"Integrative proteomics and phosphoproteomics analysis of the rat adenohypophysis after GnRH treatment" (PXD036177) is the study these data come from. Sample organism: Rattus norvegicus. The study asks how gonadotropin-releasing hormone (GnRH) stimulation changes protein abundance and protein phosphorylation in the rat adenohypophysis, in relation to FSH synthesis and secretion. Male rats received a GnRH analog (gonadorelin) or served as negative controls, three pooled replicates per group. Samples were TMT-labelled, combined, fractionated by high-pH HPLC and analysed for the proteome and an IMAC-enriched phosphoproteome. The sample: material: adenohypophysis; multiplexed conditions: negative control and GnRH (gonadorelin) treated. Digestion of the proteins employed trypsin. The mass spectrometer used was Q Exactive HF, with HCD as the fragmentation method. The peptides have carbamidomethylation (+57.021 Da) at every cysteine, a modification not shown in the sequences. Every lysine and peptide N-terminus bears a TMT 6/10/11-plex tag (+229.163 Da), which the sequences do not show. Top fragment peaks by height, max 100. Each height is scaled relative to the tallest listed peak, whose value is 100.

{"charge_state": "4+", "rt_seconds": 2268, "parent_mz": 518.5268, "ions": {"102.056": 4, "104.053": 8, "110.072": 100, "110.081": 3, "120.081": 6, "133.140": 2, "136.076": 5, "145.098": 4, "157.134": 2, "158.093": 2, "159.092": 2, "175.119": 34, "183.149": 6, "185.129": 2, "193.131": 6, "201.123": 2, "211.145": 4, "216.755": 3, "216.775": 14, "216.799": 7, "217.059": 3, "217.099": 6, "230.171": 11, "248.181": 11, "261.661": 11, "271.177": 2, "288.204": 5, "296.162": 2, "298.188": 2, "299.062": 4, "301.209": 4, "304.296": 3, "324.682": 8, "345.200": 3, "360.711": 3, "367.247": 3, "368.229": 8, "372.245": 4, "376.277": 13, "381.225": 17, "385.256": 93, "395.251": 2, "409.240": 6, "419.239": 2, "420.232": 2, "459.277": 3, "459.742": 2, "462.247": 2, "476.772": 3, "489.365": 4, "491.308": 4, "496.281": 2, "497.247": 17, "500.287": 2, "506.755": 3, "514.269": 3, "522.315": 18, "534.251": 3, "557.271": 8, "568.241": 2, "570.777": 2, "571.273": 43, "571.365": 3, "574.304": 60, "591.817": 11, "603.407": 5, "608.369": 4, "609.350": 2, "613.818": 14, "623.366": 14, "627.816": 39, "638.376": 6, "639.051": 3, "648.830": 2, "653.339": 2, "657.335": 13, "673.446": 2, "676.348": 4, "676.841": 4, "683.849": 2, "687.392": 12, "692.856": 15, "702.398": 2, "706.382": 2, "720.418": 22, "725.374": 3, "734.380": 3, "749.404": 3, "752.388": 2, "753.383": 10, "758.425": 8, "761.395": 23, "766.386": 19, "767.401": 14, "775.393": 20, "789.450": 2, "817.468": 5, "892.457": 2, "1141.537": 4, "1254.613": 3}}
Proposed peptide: AASDIAMTELPPTHPIR plus a sodium ion in place of a proton (+21.982 Da), site not determined
Est. probability: 0.90
From protein: 14-3-3 protein epsilon (Ywhae, P62260); Location: 154-170; Protein's organism: Rattus norvegicus
What each peak is:
175.119  y1
288.204  y2
385.256  y3
193.131  y3^2+
522.315  y4
261.661  y4^2+
623.366  y5
720.418  y6
360.711  y6^2+
817.468  y7
409.240  y7^2+
591.817  y10^2+
657.335  y11^2+
692.856  y12^2+
749.404  y13^2+
301.209  b1
372.245  b2
459.277  b3
574.304  b4
687.392  b5
758.425  b6
1141.537  b9
1254.613  b10
892.457  b15^2+
158.093  y1-NH3
271.177  y2-NH3
367.247  y3-H2O
368.229  y3-NH3
702.398  y6-H2O
648.830  y11-NH3^2+
683.849  y12-H2O^2+
514.269  precursor-NH3^4+
157.134  int IA-CO
183.149  int LP-CO
185.129  int IA
211.145  int LP
296.162  int PPT
104.053  immonium M
110.072  immonium H
230.171  whole tag